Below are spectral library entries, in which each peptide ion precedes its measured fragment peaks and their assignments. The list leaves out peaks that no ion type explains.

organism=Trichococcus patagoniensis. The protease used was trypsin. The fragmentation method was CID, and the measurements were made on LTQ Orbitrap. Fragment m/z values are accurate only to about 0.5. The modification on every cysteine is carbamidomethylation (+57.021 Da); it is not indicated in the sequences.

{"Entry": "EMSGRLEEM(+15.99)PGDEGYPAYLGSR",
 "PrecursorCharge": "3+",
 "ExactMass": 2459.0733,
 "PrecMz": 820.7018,
 "masses": [319.1,382.3,656.1,674.6,691.4,739.2,763.3,764.3,767.9,803.3,804.4,840.3,849.4,893.9,926.4,932.1,983.5,984.5,1015.1,1061.3,1062.2,1079.1,1080.2,1112.6],
 "heights": [2.9,11.0,4.3,10.7,36.6,11.9,57.9,8.4,2.5,100.0,31.5,14.8,91.9,2.3,4.0,7.0,13.6,5.1,7.5,18.1,6.7,22.7,6.5,2.3],
 "assignment": ["y3","y7++","b6-H2O","b12++","y13++","b13++","y7","y7 isotope","b14++","b7","b7 isotope","b15-H2O++","b15++","y16++","y8","b8","y9","y9 isotope","b18++","b9-H2O","b9-H2O isotope","b9","b9 isotope","y10"]}
Confidence in the match: high, 99%

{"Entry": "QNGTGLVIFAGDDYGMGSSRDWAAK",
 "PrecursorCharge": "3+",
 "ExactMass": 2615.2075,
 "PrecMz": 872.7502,
 "masses": [664.8,722.3,808.4,816.5,844.0,917.6,973.7,984.4,1023.9,1080.0,1109.0,1159.2,1187.7,1227.0,1244.9,1597.7],
 "heights": [34.2,9.6,24.6,9.8,42.7,100.0,64.7,9.5,78.5,34.5,29.4,16.6,47.6,22.3,13.2,7.6],
 "assignment": ["y12++","y13++","y15++","y7-NH3","y16++","y17++","y18++","b10-NH3","y19++","y20++","y21++","y22++","y23++","b24-H2O++ or b24-NH3++","y24++","y15-H2O"]}
Confidence in the match: high, 99%